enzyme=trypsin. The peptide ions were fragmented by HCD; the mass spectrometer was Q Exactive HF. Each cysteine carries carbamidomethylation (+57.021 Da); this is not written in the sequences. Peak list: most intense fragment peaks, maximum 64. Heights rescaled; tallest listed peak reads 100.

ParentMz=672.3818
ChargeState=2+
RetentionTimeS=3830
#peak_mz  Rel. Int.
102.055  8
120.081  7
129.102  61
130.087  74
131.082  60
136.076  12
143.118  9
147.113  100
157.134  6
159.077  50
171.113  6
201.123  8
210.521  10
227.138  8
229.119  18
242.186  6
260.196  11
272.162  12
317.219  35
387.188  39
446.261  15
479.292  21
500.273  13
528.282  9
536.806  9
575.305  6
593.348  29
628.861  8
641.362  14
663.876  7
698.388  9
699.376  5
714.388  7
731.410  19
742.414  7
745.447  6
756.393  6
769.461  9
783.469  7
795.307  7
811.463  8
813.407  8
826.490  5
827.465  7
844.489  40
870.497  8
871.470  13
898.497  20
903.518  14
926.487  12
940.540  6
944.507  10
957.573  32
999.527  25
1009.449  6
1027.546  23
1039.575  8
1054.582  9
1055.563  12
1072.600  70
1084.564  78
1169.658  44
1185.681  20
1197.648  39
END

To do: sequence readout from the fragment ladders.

The precursor has m/z 672.3818 and charge 2+, which gives a neutral mass of 1342.749 Da.

We read the y series from the C-terminus, starting from water plus a proton (19.018):
y1 147.113: +128.095 = K
y2 260.196: +113.083 = L/I
y3 317.219: +57.023 = G
y4 446.261: +129.042 = E
y5 575.305: +129.044 = E
y6 731.410: +156.105 = R
y7 844.489: +113.079 = L/I
y8 957.573: +113.084 = L/I
y9 1072.600: +115.027 = D
y10 1185.681: +113.081 = L/I
Step from the final y ion to the whole peptide (MH+): 158.08 = possibly A + S, or G + T (order not shown)

b series | from N-terminus | start H+ (1.007):
b2 159.077: +158.070 = possibly A + S, or G + T (order not shown)
b3 272.162: +113.085 = L/I
b4 387.188: +115.026 = D
b5 500.273: +113.085 = L/I
b7 769.461: +269.188 = possibly L/I + R (order not shown)
b8 898.497: +129.036 = E
b9 1027.546: +129.049 = E
b10 1084.564: +57.018 = G
b11 1197.648: +113.084 = L/I
Last b ion to whole peptide (MH+, less water): 128.10 = K

That gives [gap 158.070]LDLLREEGLK; these steps do not settle the rest. I and L are not distinguished.

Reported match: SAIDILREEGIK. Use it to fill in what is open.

158.070: SA, 158.069 by calculation
Its calculated mass is 1342.746 Da, and the precursor gives 1342.749.

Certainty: firm
Identified fragments: Imm-E (102.055), y1-H2O (129.102), y1-NH3 (130.087), a2 (131.082), internal GI-CO (143.118), y1 (147.113), b2 (159.077), internal GI (171.113), internal ID-CO (201.123), internal ID (229.119), y2-H2O (242.186), y2 (260.196), b3 (272.162), y3 (317.219), b4 (387.188), y4 (446.261), y8++ (479.292), b5 (500.273), internal LREE (528.282), y9++ (536.806), y5 (575.305), y10++ (593.348), y11++ (628.861), y6 (731.410), b7 (769.461), y7-NH3 (827.465), y7 (844.489), b8 (898.497), y8-NH3 (940.540), y8 (957.573), b9 (1027.546), y9-H2O (1054.582), y9 (1072.600), b10 (1084.564), a11 (1169.658), y10 (1185.681), b11 (1197.648)